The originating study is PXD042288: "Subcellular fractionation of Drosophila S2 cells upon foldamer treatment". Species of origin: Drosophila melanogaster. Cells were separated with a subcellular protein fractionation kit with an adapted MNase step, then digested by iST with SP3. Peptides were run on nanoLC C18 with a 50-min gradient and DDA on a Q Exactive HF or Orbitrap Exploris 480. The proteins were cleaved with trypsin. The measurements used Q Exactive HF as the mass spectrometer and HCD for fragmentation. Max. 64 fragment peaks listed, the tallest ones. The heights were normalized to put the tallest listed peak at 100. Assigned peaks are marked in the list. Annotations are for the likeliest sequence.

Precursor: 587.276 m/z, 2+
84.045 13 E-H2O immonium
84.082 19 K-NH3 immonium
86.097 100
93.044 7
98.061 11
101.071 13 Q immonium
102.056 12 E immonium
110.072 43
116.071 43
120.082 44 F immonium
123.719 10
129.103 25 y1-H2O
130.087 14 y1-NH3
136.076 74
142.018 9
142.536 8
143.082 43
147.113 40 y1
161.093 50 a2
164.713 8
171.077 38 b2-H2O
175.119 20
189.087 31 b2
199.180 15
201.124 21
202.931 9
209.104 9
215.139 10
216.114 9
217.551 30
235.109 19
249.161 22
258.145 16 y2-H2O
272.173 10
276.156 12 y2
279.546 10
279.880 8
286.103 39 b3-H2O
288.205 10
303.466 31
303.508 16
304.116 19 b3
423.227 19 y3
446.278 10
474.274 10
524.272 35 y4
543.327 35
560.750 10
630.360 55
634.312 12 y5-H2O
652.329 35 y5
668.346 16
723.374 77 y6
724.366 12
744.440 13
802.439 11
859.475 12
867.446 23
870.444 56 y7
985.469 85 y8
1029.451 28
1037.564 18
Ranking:
  STDFAQTFEK [firm]
Explained intensity: 45%
Cleavages seen: 8 of 9
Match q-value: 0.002
Protein's organism: Drosophila melanogaster
Specificity: one end was not made by the enzyme